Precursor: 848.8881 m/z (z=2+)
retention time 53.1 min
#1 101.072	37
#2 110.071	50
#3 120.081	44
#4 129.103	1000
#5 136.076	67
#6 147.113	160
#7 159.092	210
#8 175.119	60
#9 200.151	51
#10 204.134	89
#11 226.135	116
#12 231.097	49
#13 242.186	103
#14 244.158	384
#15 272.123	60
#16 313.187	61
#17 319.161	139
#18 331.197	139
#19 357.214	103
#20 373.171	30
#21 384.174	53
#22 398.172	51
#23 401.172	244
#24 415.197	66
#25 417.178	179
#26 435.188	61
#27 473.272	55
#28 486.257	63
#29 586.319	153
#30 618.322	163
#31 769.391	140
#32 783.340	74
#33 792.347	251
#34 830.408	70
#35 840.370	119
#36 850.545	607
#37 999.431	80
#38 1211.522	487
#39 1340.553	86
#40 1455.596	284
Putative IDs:
  IKDEPDDDGFYASPK (prob. 99%)
Modifications: none | Formula: C75H109N17O28 | Calculated mass: 1695.7628 Da | Precursor error: -0.7 ppm | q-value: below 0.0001 | Observed mass: 1695.762 Da | Order not shown by the fragments: P5-D6, G9-A12, S13-P14
Marked peaks:
120.08: immonium F
129.10: y1-H2O
136.08: immonium Y
147.11: y1
242.19: b2
313.19: y3-H2O
331.20: y3
357.21: b3
373.17: int KDE
486.26: b4
769.39: y7
783.34: y14-H2O++
792.35: y14++
840.37: p-NH3++
999.43: y9
1211.52: y11
1340.55: y12
1455.60: y13

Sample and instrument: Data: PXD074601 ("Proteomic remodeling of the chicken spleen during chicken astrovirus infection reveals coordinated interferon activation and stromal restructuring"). The biological source of the sample is Gallus gallus. The digestion used trypsin. The instrument in this experiment was Q Exactive.